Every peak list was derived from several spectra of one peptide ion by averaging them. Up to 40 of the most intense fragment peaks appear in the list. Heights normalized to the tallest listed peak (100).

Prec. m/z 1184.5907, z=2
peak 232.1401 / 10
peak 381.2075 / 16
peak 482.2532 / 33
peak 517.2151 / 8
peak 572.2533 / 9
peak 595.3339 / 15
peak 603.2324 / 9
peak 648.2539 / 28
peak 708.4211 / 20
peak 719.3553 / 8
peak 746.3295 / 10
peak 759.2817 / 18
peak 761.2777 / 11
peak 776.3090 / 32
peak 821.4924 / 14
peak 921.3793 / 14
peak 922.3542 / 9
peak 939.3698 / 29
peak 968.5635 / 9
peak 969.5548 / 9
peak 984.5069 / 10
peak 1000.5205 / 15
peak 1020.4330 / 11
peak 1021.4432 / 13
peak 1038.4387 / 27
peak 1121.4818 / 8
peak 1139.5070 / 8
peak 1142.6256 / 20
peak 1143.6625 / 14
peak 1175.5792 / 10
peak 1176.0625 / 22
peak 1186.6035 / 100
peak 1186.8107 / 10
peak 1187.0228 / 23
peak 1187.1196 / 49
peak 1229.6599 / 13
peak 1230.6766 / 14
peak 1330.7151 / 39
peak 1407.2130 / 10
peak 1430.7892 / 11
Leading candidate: LSDSNMQYVTSSSFLLLTYAK (99%)
PTMs: none
Cleavages seen: 13 of 20
Assignments: 381.2075 = y_3, 482.2532 = y_4, 517.2151 = b_5, 595.3339 = y_5, 648.2539 = b_6, 708.4211 = y_6, 759.2817 = b_7-17, 776.3090 = b_7, 821.4924 = y_7, 922.3542 = b_8-17, 939.3698 = b_8, 968.5635 = y_8, 969.5548 = y_8 iso1, 1020.4330 = b_9-18, 1021.4432 = b_9-18 iso1, 1038.4387 = b_9, 1121.4818 = b_10-18, 1142.6256 = y_10, 1175.5792 = prec-18^2, 1176.0625 = prec-17^2, 1229.6599 = y_11, 1230.6766 = y_11 iso1, 1330.7151 = y_12

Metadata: The sample originates from Zea mays. These are CID spectra.